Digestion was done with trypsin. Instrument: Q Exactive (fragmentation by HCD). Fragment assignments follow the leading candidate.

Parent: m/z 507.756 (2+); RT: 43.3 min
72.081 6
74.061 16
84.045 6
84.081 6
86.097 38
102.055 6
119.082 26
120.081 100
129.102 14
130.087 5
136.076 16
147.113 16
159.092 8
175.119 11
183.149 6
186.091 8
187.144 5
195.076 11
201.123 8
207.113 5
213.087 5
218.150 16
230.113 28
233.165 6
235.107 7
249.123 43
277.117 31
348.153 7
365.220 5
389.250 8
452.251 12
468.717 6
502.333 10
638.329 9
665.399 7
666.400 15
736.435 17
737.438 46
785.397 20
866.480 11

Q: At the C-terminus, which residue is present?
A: Lysine (K)

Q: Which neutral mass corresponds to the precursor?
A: 1013.497 Da, calculated as (m/z − 1.00728) × 2.

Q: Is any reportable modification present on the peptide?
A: The answer is no.

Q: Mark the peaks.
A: [(147.113, "y_1+"), (218.150, "y_2+"), (365.220, "y_3+"), (452.251, "y_4+"), (638.329, "y_5+"), (785.397, "y_6+"), (230.113, "b_2+"), (129.102, "y_1-H2O+"), (130.087, "y_1-NH3+"), (201.123, "y_2-NH3+"), (213.087, "b_2-NH3+"), (74.061, "a_1+"), (84.045, "imm Q-NH3"), (84.081, "imm K-NH3"), (120.081, "imm F"), (159.092, "imm W")]

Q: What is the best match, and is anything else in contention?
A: TQFWSFAK
Estimated confidence: 99%

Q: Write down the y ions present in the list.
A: y1, y2, y3, y4, y5 and y6.

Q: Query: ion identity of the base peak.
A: m/z 120.081 is imm F: the immonium ion of phenylalanine.

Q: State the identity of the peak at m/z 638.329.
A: Peak m/z 638.329 -> y_5+: the last 5 residues (WSFAK), charge 1+.

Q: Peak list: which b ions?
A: b2.